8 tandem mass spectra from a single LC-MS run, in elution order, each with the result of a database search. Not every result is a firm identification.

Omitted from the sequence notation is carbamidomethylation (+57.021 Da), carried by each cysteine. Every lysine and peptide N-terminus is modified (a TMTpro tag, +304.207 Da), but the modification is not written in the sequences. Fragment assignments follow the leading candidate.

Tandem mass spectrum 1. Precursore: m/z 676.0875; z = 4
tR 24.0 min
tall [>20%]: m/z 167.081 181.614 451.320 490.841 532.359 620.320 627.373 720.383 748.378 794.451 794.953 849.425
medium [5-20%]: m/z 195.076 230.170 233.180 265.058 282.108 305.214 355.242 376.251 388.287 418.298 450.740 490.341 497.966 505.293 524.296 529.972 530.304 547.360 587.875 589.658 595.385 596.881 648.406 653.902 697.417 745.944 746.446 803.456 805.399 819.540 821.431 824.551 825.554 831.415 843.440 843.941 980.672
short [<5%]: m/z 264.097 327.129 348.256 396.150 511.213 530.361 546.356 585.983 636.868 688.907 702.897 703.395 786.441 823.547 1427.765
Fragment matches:
mz,ion
451.320,y1 +K
980.672,y3 +PK
490.841,y3 2+
702.897,y6 2+ +NET(+79.97)
376.251,b1 +A
505.293,b2 +E
620.320,b3 +D
748.378,b5 +GA
849.425,b6 +T
532.359,y4-H3PO4 2+
596.881,y5-H3PO4 2+
636.868,y5-H2O 2+
653.902,y6-H3PO4 2+
697.417,y7-H3PO4 2+
745.944,y8-H3PO4 2+
831.415,b6-H2O
348.256,a1
720.383,a5
821.431,a6
265.058,int(PS(+79.97))
530.361,int(PK)
305.214,intact tag
703.395,y6 2+ isotope
746.446,y8-H3PO4 2+ isotope
Candidates, best first:
1) AEDGATPS(+79.97)PSNET(+79.97)PKK, 0.98
Modifications: phosphorylation on S8 and phosphorylation on T13
Explained intensity: 54%

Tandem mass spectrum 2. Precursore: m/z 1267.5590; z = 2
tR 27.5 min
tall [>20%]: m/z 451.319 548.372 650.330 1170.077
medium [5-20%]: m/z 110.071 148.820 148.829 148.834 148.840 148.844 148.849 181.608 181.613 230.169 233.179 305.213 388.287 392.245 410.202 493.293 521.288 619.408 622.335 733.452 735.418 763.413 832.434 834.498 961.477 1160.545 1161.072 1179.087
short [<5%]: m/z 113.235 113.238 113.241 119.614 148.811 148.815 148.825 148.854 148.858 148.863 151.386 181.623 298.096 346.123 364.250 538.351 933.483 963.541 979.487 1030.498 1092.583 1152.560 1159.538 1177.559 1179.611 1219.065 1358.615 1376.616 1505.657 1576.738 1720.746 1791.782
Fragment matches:
mz,ion
451.319,y1 +K
548.372,y2 +P
619.408,y3 +A
733.452,y4 +N
834.498,y5 +T
963.541,y6 +E
1092.583,y7 +E
392.245,b1 +S
521.288,b2 +E
650.330,b3 +E
763.413,b4 +I
979.487,b6 +SE
832.434,b5-H2O
961.477,b6-H2O
1177.559,b8-H3PO4
364.250,a1
493.293,a2
622.335,a3
735.418,a4
305.213,intact tag
Candidates, best first:
1) SEEISES(+79.97)ES(+79.97)EETNAPK, 0.65
2) SEEIS(+79.97)ES(+79.97)ESEETNAPK, 0.20
3) SEEIS(+79.97)ESES(+79.97)EETNAPK, 0.10
Positional isomers that this scan does not fully resolve.

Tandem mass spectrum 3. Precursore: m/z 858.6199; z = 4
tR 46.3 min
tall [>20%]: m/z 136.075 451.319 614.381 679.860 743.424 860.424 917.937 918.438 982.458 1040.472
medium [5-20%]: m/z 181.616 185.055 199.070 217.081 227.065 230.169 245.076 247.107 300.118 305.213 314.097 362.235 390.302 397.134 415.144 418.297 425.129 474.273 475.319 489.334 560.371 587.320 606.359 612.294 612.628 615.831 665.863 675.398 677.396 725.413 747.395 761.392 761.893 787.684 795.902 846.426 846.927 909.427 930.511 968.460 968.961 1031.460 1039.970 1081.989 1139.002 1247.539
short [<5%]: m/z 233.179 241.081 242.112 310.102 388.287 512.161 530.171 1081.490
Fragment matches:
mz,ion
451.319,y1 +K
614.381,y2 +Y
743.424,y3 +E
362.235,b1 +G
475.319,b2 +L
606.359,b3 +M
677.396,b4 +A
474.273,b7 2+ +GGR
587.320,b9 2+ +PE
615.831,b10 2+ +G
679.860,b11 2+ +Q
761.392,b12 2+ +Y
725.413,y3-H2O
930.511,b7-NH3
795.902,b13-H3PO4 2+
860.424,b14-H3PO4 2+
917.937,b15-H3PO4 2+
982.458,b16-H3PO4 2+
1039.970,b17-H3PO4 2+
199.070,int(DT-H2O)
217.081,int(DT)
227.065,int(ED-H2O)
245.076,int(ED)
136.075,imm(Y)
305.213,intact tag
761.893,b12 2+ isotope
918.438,b15-H3PO4 2+ isotope
1040.472,b17-H3PO4 2+ isotope
Candidates, best first:
1) GLMAGGRPEGQYS(+79.97)EDEDTDT(+79.97)DEYK, 0.55
2) GLMAGGRPEGQYS(+79.97)EDEDT(+79.97)DTDEYK, 0.45
Positional isomers that this scan does not fully resolve.

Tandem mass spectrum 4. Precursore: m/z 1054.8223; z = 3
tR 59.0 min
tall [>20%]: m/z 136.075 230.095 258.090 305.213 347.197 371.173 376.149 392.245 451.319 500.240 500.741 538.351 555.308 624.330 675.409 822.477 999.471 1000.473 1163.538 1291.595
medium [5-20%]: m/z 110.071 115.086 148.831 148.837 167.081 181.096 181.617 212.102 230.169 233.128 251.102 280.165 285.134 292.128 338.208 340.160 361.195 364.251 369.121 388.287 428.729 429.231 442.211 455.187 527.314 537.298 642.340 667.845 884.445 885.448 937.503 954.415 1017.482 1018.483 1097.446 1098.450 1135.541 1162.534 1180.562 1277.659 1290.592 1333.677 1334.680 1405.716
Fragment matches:
mz,ion
451.319,y1 +K
538.351,y2 +S
675.409,y3 +H
338.208,y3 2+
822.477,y4 +F
937.503,y5 +D
1333.677,y9
392.245,b1 +S
555.308,b2 +Y
1097.446,b6
1163.538,y17-H2O 2+
537.298,b2-H2O
624.330,b3-H3PO4
884.445,b5-H3PO4
999.471,b6-H3PO4
1162.534,b7-H3PO4
1290.592,b8-H3PO4
364.251,a1
527.314,a2
212.102,int(PN)
230.095,int(PC-CO)
258.090,int(PC)
285.134,int(FH)
292.128,int(YQ)
340.160,int(PNQ)
371.173,int(PCL)
376.149,int(PYD)
442.211,int(PCLA)
455.187,int(PNQD)
110.071,imm(H)
136.075,imm(Y)
305.213,intact tag
885.448,b5-H3PO4 isotope
1000.473,b6-H3PO4 isotope
1098.450,b6 isotope
1334.680,y9 isotope
Candidates, best first:
1) SYS(+79.97)PYDYQPCLAGPNQDFHSK, 0.99
Modifications: phosphorylation on S3
Explained intensity: 67%

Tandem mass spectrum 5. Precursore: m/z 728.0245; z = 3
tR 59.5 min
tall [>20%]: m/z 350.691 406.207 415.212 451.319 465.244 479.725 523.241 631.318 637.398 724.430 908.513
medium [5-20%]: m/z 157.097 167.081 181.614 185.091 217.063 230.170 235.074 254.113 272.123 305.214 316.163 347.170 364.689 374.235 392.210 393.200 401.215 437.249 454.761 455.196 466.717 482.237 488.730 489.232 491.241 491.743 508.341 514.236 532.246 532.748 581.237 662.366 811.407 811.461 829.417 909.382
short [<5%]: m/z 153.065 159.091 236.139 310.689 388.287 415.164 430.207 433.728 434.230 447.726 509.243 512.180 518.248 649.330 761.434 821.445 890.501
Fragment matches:
mz,ion
451.319,y1 +K
637.398,y2 +W
724.430,y3 +S
811.461,y4 +S
908.513,y5 +P
454.761,y5 2+
465.244,b1 +C
310.689,y2-NH3 2+
890.501,y5-H2O
631.318,b3-H3PO4
829.417,b5-H3PO4
909.382,b5-H2O
437.249,a1
157.097,int(PS-CO)
167.081,int(PS-H2O)
185.091,int(PS)
217.063,int(M(+15.99)S-H2O)
235.074,int(M(+15.99)S)
254.113,int(PSS-H2O)
272.123,int(PSS)
159.091,imm(W)
305.214,intact tag
Candidates, best first:
1) CPS(+79.97)PTM(+15.99)SLPSSWK, 0.98
Modifications: phosphorylation on S3 and oxidation on M6
Explained intensity: 49%

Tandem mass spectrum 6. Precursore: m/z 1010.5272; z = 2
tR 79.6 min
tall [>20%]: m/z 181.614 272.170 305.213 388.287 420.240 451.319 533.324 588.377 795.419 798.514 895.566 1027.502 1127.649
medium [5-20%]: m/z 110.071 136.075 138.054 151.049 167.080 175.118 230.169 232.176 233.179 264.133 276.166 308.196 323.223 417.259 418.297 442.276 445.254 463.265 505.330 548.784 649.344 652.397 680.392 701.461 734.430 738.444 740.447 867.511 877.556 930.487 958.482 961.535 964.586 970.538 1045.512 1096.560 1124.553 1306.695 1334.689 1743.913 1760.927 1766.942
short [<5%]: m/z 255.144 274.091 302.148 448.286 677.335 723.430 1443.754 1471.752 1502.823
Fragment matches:
mz,ion
451.319,y1 +K
588.377,y2 +H
701.461,y3 +L
798.514,y4 +P
895.566,y5 +P
448.286,y5 2+
420.240,b1 +D
533.324,b2 +L
680.392,b3 +F
795.419,b4 +D
958.482,b5 +Y
964.586,y6-H3PO4
1127.649,y7-H3PO4
1502.823,y10-H3PO4
1027.502,b6-H3PO4
1124.553,b7-H3PO4
1334.689,b9-H3PO4
1471.752,b10-H3PO4
505.330,a2
652.397,a3
930.487,a5
961.535,precursor-H3PO4 2+
308.196,int(PPL)
445.254,int(PPLH)
110.071,imm(H)
136.075,imm(Y)
305.213,intact tag
Candidates, best first:
1) DLFDYS(+79.97)PPLHK, 0.99
Modifications: phosphorylation on S6
Explained intensity: 69%

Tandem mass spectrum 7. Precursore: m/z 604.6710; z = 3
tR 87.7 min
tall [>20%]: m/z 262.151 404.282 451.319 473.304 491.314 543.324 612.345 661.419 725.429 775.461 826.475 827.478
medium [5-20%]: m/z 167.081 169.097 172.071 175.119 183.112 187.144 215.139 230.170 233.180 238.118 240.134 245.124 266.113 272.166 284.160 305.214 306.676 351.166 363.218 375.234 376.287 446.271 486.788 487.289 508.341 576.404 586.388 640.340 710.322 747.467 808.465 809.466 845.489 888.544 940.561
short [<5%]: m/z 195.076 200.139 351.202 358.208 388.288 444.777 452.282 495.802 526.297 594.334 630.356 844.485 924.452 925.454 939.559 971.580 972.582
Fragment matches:
mz,ion
175.119,y1 +R
262.151,y2 +S
375.234,y3 +I
446.271,y4 +A
543.324,y5 +P
272.166,y5 2+
710.322,y6 +S(+79.97)
924.452,y8 +TL
404.282,b1 +V
491.314,b2 +S
661.419,b4 +IG
775.461,b5 +N
888.544,b6 +I
245.124,y2-NH3
358.208,y3-NH3
526.297,y5-NH3
612.345,y6-H3PO4
306.676,y6-H3PO4 2+
725.429,y7-H3PO4
363.218,y7-H3PO4 2+
826.475,y8-H3PO4
939.559,y9-H3PO4
473.304,b2-H2O
586.388,b3-H2O
971.580,b7-H2O
376.287,a1
576.404,a3
747.467,a5
169.097,int(PA)
172.071,int(GN)
187.144,int(IT-CO)
215.139,int(IT)
305.214,intact tag
925.454,y8 isotope
972.582,b7-H2O isotope
Candidates, best first:
1) VSIGNITLS(+79.97)PAISR, 0.99
Modifications: phosphorylation on S9
Explained intensity: 73%

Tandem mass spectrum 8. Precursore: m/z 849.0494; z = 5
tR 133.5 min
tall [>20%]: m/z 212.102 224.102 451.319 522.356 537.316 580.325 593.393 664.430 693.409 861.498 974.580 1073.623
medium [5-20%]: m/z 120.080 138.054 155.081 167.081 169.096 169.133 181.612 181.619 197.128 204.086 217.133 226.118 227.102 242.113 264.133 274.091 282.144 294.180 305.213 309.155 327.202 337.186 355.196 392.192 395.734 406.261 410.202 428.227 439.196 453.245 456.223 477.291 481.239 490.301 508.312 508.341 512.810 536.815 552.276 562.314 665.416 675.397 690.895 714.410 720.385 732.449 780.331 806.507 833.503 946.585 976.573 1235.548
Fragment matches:
mz,ion
451.319,y1 +K
522.356,y2 +A
593.393,y3 +A
664.430,y4 +A
976.573,y7 +PSQ
1073.623,y8 +P
537.316,y8 2+
714.410,y12 2+
406.261,b1 +T
580.325,b3 +SS
693.409,b4 +L
861.498,b6 +PA
974.580,b7 +I
562.314,b3-H2O
675.397,b4-H2O
665.416,a4
833.503,a6
946.585,a7
155.081,int(GP)
169.096,int(PA)
169.133,int(PV-CO)
197.128,int(PV)
212.102,int(PN)
224.102,int(PGS-H2O)
227.102,int(PE)
242.113,int(PGS)
264.133,int(PPS-H2O)
282.144,int(PPS)
294.180,int(PPV)
309.155,int(PNP)
355.196,int(PGSL)
410.202,int(PPSQ)
456.223,int(PNPF)
481.239,int(PPSQA)
508.312,int(PPVLT)
552.276,int(PPSQAA)
120.080,imm(F)
305.213,intact tag
Candidates, best first:
1) TSSLPAIPNPFPELCGPGS(+79.97)PPVLTPGSLPPSQAAAK, 0.60
2) TSSLPAIPNPFPELCGPGSPPVLT(+79.97)PGSLPPSQAAAK, 0.30
Positional isomers that this scan does not fully resolve.

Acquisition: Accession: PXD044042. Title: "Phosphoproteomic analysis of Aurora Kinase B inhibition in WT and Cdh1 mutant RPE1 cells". Organism of origin: Homo sapiens. The study asks how inhibition of Aurora kinase B with barasertib changes protein phosphorylation in wild-type and Cdh1 mutant RPE1 cells. Conditions were multiplexed with TMT16 labelling, and phosphopeptides were enriched and analysed; both runs hold the pooled labelled mix. Peptides were produced with trypsin as the protease. Measured on Orbitrap Eclipse (HCD).